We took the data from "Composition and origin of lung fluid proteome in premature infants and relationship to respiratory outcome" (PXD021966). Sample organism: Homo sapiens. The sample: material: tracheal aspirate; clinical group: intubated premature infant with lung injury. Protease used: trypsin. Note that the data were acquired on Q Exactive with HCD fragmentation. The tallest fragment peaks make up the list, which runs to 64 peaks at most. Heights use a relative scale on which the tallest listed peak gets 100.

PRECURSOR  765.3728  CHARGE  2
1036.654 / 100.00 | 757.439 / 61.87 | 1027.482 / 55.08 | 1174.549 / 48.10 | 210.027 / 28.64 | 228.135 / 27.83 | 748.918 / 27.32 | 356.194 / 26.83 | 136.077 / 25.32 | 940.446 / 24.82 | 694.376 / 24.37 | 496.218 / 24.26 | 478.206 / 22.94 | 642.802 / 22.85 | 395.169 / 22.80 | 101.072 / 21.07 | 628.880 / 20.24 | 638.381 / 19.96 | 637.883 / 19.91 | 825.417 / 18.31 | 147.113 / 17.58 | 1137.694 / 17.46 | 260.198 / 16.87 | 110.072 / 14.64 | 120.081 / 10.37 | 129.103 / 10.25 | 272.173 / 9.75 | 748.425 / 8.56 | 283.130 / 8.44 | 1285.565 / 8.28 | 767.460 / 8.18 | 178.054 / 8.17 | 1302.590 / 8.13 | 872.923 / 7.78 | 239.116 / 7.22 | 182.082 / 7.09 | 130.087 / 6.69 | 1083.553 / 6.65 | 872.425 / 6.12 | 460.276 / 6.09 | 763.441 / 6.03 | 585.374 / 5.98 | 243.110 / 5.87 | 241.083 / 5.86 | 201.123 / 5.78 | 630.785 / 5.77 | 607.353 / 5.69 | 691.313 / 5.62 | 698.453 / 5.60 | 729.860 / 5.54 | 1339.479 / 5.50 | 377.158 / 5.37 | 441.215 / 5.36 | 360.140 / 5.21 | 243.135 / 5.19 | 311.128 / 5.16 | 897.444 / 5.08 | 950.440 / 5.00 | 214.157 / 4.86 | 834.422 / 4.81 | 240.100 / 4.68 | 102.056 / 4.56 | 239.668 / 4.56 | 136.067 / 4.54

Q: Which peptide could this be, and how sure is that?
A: LNQFSDMSFAEIK [0.99]

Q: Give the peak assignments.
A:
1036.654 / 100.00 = ? | 757.439 / 61.87 = ? | 1027.482 / 55.08 = y9 | 1174.549 / 48.10 = y10 | 210.027 / 28.64 = ? | 228.135 / 27.83 = b2 | 748.918 / 27.32 = ? | 356.194 / 26.83 = b3 | 136.077 / 25.32 = ? | 940.446 / 24.82 = y8 | 694.376 / 24.37 = y6 | 496.218 / 24.26 = ? | 478.206 / 22.94 = ? | 642.802 / 22.85 = y11-H2O 2+ | 395.169 / 22.80 = ? | 101.072 / 21.07 = immonium Q | 628.880 / 20.24 = ? | 638.381 / 19.96 = ? | 637.883 / 19.91 = ? | 825.417 / 18.31 = y7 | 147.113 / 17.58 = y1 | 1137.694 / 17.46 = ? | 260.198 / 16.87 = y2 | 110.072 / 14.64 = ? | 120.081 / 10.37 = immonium F | 129.103 / 10.25 = y1-H2O | 272.173 / 9.75 = ? | 748.425 / 8.56 = ? | 283.130 / 8.44 = ? | 1285.565 / 8.28 = y11-NH3 | 767.460 / 8.18 = ? | 178.054 / 8.17 = ? | 1302.590 / 8.13 = ? | 872.923 / 7.78 = ? | 239.116 / 7.22 = ? | 182.082 / 7.09 = ? | 130.087 / 6.69 = y1-NH3 | 1083.553 / 6.65 = ? | 872.425 / 6.12 = ? | 460.276 / 6.09 = y4 | 763.441 / 6.03 = ? | 585.374 / 5.98 = ? | 243.110 / 5.87 = ? | 241.083 / 5.86 = ? | 201.123 / 5.78 = ? | 630.785 / 5.77 = ? | 607.353 / 5.69 = y5 | 691.313 / 5.62 = ? | 698.453 / 5.60 = ? | 729.860 / 5.54 = ? | 1339.479 / 5.50 = ? | 377.158 / 5.37 = ? | 441.215 / 5.36 = ? | 360.140 / 5.21 = ? | 243.135 / 5.19 = ? | 311.128 / 5.16 = ? | 897.444 / 5.08 = ? | 950.440 / 5.00 = ? | 214.157 / 4.86 = ? | 834.422 / 4.81 = ? | 240.100 / 4.68 = ? | 102.056 / 4.56 = immonium E | 239.668 / 4.56 = ? | 136.067 / 4.54 = ?